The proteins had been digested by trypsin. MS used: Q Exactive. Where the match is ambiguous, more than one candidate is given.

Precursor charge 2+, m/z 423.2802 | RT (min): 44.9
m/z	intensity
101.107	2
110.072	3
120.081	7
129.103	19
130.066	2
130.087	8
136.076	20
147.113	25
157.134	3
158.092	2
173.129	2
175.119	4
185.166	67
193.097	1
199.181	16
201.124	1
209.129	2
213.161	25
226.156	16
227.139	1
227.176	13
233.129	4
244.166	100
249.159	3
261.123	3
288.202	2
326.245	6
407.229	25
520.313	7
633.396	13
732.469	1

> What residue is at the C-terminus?
K, that is, lysine.

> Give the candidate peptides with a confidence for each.
* LVILYPK 99%

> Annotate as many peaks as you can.
101.107 K immonium; 129.103 y1-H2O; 130.087 y1-NH3; 136.076 Y immonium; 147.113 y1; 185.166 a2; 199.181 int IL-CO; 213.161 b2; 226.156 y2-H2O; 227.139 y2-NH3; 227.176 int IL; 233.129 int YP-CO; 244.166 y2; 261.123 int YP; 326.245 b3; 407.229 y3; 520.313 y4; 633.396 y5; 732.469 y6